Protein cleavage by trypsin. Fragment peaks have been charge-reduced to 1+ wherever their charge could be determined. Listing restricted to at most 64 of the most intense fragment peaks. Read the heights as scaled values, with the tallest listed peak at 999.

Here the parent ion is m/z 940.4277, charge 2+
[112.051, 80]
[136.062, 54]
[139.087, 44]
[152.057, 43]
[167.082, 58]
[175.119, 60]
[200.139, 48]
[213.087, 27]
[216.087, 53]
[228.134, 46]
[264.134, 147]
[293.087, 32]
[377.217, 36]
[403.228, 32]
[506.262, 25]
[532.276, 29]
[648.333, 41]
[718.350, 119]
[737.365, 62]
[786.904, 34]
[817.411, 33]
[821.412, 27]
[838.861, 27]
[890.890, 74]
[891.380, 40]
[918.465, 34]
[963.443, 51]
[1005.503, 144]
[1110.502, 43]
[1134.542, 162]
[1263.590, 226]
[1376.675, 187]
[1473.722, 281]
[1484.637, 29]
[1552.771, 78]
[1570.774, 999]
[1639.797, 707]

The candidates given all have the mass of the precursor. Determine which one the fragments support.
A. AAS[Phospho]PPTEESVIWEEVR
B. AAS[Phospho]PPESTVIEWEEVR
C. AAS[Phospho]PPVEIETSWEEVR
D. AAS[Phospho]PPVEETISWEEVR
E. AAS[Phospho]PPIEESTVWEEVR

(E)

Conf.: 99%
Peaks accounted for: y1 175.119, y3 403.228, y4 532.276, b7-H3PO4 648.333, y5 718.350, y12 2+ 737.365, y6 817.411, y7 918.465, y8 1005.503, y9 1134.542, y10 1263.590, y11 1376.675, y12 1473.722, y13-H2O 1552.771, y13 1570.774, y14-H3PO4 1639.797